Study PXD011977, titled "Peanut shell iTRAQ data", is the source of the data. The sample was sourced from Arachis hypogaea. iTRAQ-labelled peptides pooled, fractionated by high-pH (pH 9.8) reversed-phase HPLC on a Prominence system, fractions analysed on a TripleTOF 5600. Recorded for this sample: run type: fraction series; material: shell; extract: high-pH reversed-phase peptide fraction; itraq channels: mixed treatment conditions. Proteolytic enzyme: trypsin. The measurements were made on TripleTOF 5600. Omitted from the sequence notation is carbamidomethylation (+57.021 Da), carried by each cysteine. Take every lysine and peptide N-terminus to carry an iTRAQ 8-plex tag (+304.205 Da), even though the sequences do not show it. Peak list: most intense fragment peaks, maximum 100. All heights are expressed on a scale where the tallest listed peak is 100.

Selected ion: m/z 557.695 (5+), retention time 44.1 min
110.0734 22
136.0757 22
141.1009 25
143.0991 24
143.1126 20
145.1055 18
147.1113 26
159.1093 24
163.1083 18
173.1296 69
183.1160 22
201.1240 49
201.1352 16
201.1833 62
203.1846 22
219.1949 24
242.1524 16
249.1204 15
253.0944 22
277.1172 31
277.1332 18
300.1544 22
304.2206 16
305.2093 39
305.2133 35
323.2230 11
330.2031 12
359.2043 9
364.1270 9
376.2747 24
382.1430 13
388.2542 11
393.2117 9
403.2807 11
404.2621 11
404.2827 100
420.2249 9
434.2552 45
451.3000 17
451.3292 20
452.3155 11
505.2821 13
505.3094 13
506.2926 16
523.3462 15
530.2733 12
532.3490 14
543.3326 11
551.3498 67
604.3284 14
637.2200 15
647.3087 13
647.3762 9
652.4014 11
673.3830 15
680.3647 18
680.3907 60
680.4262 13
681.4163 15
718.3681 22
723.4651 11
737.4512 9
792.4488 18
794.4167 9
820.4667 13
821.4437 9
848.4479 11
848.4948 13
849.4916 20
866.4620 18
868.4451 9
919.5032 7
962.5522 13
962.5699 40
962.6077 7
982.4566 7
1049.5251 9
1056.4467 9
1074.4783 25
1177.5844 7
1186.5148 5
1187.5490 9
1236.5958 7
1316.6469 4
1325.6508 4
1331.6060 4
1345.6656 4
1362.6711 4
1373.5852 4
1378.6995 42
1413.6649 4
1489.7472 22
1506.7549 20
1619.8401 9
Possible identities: {"VFEVSLADLQGDEDHAFRK": "good, 90%"}
Elemental formula: C110[13C]14H194N32[15N]2O38 | Monoisotopic mass: 2783.4704 Da | Intensity explained: 27% | Order not fixed by the main ion series: V4-D8, G11-D14, H15-K19
Explained peaks: 110.0734 -> imm. H, 300.1544 -> internal LAD, 305.2133 -> whole tag, 404.2827 -> b1, 523.3462 -> a2, 551.3498 -> b2, 652.4014 -> a3, 680.3907 -> b3, 737.4512 -> y3-NH3, 962.5699 -> y5, 1378.6995 -> y9, 1489.7472 -> y10-NH3, 1506.7549 -> y10, 1619.8401 -> y11